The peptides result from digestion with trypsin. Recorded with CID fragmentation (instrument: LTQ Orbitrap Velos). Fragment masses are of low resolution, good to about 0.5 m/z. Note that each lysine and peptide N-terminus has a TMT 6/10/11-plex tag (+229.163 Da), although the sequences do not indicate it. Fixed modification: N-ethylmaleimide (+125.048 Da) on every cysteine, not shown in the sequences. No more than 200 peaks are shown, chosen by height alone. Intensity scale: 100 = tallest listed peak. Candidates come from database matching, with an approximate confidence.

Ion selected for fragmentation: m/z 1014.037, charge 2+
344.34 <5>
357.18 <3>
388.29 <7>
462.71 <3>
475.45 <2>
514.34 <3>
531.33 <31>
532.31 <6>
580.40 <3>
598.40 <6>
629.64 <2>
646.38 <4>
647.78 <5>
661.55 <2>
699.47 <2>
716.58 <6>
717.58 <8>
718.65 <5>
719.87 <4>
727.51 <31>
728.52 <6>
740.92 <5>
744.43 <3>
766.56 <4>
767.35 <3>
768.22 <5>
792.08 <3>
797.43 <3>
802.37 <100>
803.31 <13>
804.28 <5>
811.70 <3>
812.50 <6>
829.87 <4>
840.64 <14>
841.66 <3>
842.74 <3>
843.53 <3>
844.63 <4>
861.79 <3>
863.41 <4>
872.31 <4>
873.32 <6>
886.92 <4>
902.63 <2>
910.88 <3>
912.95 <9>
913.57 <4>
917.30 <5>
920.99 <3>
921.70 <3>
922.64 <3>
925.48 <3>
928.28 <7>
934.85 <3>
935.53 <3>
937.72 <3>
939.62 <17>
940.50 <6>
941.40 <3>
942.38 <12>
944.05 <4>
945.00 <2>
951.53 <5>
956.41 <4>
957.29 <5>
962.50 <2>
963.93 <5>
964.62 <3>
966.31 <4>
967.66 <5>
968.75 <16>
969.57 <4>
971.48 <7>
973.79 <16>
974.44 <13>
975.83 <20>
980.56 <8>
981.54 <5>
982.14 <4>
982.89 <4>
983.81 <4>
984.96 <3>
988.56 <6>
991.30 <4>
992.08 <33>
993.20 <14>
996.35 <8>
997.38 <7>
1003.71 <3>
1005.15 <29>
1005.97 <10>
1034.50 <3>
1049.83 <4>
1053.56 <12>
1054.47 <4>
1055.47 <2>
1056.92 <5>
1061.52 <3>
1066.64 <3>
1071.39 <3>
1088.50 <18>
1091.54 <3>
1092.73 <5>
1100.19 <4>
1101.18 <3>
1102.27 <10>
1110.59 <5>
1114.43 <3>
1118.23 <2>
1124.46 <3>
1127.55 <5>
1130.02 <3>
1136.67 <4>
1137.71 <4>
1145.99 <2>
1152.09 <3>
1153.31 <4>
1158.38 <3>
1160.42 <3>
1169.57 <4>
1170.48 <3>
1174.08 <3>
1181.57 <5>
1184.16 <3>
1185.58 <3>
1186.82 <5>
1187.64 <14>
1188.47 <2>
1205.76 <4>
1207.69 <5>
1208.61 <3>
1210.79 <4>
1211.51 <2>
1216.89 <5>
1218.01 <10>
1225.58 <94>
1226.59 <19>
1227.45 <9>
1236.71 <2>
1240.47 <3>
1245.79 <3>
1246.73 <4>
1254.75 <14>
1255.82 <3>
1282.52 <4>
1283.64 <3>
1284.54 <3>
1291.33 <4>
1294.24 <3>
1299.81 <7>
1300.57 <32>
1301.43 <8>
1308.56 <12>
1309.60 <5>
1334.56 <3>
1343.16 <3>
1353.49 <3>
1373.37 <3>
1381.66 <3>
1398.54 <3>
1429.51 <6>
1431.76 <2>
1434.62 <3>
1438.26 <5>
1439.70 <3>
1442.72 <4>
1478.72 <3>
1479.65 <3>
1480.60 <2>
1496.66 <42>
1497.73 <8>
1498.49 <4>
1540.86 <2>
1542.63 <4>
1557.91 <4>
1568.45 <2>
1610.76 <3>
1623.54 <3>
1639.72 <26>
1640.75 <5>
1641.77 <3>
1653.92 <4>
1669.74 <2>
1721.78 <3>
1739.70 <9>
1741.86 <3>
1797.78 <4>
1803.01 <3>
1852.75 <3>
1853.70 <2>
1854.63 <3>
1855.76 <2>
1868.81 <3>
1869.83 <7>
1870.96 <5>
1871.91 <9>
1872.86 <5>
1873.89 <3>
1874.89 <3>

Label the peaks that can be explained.
- 802.37: y(7)
- 1225.58: b(10)
- 1496.66: b(13)
- 1300.57: y(12)
- 531.33: y(4)
- 727.51: b(5)
- 1005.15: precursor-H2O(2+)
- 1639.72: y(15)
- 1226.59: b(10) iso1
- 1088.50: y(10)
- 939.62: b(7)
- 1254.75: a(11)
- 840.64: b(6)
- 1187.64: y(11)
- 803.31: y(7) iso1
- 974.44: y(9)
- 1053.56: b(8)
- 1739.70: b(15)
- 1301.43: y(12) iso1
- 1497.73: b(13) iso1
- 388.29: b(2)
- 728.52: b(5) iso1
- 532.31: y(4) iso1
- 940.50: b(7) iso1
- 812.50: a(6)
- 598.40: b(4)
- 1207.69: b(10)-H2O
- 1110.59: b(9)
- 1640.75: y(15) iso1
- 646.38: y(5)
- 956.41: y(9)-H2O
- 1054.47: b(8) iso1
- 1169.57: y(11)-H2O
- 841.66: b(6) iso1
- 1610.76: b(14)
- 1381.66: b(12)
- 1478.72: b(13)-H2O
- 580.40: b(4)-H2O
- 1188.47: y(11) iso1

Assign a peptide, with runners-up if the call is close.
GTPLELVNGDGVDNEIR
Confidence: 99%

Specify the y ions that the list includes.
y4, y5, y7, y9, y10, y11, y12 and y15.

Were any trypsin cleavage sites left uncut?
None.

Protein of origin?
Phosphatidylinositol 4-kinase beta (Pi4kb, Q8BKC8), residues 72 to 88.